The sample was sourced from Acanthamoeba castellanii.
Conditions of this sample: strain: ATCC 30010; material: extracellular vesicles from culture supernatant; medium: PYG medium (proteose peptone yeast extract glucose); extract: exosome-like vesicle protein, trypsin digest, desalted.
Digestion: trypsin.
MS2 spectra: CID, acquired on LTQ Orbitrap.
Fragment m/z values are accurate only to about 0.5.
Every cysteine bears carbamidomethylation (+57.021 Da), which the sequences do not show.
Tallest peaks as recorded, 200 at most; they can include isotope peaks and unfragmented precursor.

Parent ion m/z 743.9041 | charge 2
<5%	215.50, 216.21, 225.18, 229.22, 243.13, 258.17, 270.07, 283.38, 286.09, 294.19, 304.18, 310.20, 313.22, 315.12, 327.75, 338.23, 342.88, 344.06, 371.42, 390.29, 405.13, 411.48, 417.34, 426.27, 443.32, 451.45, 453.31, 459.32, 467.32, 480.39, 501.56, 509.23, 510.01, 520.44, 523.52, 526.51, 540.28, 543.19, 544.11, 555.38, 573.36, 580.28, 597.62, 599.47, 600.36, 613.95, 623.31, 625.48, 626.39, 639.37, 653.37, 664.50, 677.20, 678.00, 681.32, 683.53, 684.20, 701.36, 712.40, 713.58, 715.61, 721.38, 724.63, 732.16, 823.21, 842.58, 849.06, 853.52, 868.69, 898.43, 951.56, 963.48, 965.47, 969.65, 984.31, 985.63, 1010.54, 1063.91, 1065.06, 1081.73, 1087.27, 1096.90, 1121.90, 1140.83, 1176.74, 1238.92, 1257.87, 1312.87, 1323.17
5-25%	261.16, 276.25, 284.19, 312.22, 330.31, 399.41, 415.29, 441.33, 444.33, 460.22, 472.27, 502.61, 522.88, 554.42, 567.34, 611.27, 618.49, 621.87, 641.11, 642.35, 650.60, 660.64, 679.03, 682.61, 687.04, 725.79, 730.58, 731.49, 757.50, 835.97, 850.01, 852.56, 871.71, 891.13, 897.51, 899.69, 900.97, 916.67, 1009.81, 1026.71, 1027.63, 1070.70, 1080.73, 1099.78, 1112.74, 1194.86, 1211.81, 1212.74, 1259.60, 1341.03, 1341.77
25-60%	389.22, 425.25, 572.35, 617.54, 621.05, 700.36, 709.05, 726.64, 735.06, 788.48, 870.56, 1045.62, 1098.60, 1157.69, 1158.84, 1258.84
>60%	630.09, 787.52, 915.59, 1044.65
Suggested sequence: DLTLEQGIDIIEK
Chance of being right: 0.99
Molecular formula: C65H111N15O24
Theoretical neutral mass: 1485.7926 Da
Precursor error: +0.7 ppm
Intensity explained: 63%
Cleavages seen: 10 of 12
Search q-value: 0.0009
From protein: Proteasome subunit beta (ACA1_264010, L8H455)
Position in protein: 149-161
What each peak is: b2 229.22 | y2 276.25 | b3-H2O 312.22 | b3 330.31 | y3 389.22 | y3 isotope 390.29 | a4 415.29 | b4-H2O 425.25 | b4-H2O isotope 426.27 | b4 443.32 | y9++ 522.88 | b5-H2O 554.42 | b5-H2O isotope 555.38 | b5 572.35 | b5 isotope 573.36 | y5-H2O 599.47 | y5 617.54 | y5 isotope 618.49 | y11-H2O++ 621.05 | y11++ 630.09 | b6 700.36 | b6 isotope 701.36 | y6 730.58 | y6 isotope 731.49 | p-H2O++ 735.06 | b7 757.50 | y7 787.52 | y7 isotope 788.48 | b8-H2O 852.56 | b8 870.56 | b8 isotope 871.71 | y8 915.59 | y8 isotope 916.67 | b9 985.63 | y9 1044.65 | y9 isotope 1045.62 | b10 1098.60 | b10 isotope 1099.78 | y10 1157.69 | y10 isotope 1158.84 | b11 1211.81 | b11 isotope 1212.74 | y11 1258.84